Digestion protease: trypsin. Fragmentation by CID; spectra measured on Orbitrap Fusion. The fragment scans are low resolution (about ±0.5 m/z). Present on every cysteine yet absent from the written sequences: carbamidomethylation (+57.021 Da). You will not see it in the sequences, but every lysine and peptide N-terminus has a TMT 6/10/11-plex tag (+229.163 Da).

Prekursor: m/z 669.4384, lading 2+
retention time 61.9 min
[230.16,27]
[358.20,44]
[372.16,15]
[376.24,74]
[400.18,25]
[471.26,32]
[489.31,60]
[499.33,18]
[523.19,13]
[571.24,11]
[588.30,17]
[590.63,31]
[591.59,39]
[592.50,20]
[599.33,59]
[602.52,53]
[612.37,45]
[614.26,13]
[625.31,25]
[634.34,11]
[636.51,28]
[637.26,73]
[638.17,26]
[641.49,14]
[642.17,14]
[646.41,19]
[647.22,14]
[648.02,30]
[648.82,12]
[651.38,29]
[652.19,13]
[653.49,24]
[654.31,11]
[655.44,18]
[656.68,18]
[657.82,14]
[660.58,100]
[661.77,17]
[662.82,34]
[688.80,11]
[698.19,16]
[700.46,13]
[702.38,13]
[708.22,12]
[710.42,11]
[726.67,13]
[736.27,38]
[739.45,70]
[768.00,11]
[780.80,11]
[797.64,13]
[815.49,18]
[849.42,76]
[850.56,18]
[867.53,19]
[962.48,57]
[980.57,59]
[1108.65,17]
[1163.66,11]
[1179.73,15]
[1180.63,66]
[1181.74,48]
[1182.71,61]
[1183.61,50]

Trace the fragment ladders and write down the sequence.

The precursor ion at m/z 669.4384 carries charge 2+, so its neutral mass is 1336.862 Da.

y ions read from the C-terminal end; the starting point is water plus a proton (19.018):
y1 376.24: +357.22 = K(+229.16)
y2 489.31: +113.07 = L/I
y3 602.52: +113.21 = L/I
y4 739.45: +136.93 = H
y5 867.53: +128.08 = Q
y6 980.57: +113.04 = L/I
Step from the last y ion to MH+: 357.30 = Q with the terminal +229.16

b ladder (N-terminus first), start = proton (1.007):
b1 358.20: +357.19 = Q with the terminal +229.16
b2 471.26: +113.06 = L/I
b3 599.33: +128.07 = Q
b4 736.27: +136.94 = H
b5 849.42: +113.15 = L/I
b6 962.48: +113.06 = L/I
From: last b ion; to: whole peptide (MH+ - H2O); difference: 357.38 = K(+229.16)

We match the spectrum to QLQHLLK, calculated mass 1336.860 Da. The ladders do not distinguish L from I.

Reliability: 0.99
Annotation: [(358.20, "b1"), (376.24, "y1"), (471.26, "b2"), (489.31, "y2"), (571.24, "a3"), (599.33, "b3"), (602.52, "y3"), (660.58, "prec-H2O²⁺"), (736.27, "b4"), (739.45, "y4"), (849.42, "b5"), (850.56, "b5 13C"), (867.53, "y5"), (962.48, "b6"), (980.57, "y6")]